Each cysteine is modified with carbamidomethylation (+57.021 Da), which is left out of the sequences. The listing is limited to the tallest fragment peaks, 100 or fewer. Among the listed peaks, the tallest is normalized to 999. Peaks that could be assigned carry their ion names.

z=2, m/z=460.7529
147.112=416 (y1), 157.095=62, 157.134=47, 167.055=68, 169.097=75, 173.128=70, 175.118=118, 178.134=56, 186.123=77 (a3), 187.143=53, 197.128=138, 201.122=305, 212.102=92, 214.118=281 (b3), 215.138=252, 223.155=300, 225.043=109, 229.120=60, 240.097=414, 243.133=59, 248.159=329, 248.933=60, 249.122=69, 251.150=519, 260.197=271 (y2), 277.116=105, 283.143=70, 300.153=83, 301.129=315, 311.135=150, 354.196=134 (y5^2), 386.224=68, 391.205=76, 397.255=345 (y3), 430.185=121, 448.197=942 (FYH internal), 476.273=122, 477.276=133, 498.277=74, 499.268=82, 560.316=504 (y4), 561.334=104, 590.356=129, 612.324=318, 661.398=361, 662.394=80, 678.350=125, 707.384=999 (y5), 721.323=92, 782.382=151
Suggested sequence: GGVFYHLK
Match probability: 0.99
Molecular formula: C45H65N11O10; Calculated monoisotopic mass: 919.4916 Da; Precursor error: -0.4 ppm; Share of listed intensity explained: 40%; Cleavages seen: 5 of 7; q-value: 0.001; Source protein: Ribosomal RNA small subunit methyltransferase G 3 (rsmG3, Q6MGL7); Location: 169-176

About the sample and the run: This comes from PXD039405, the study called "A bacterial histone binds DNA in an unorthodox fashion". Sample conditions: organism: Bdellovibrio bacteriovorus; material: cells; extract: whole cell extract; method: Q Exactive, HCD, 120 min gradient. Peptides were produced with trypsin as the protease. Precursors were fragmented using HCD.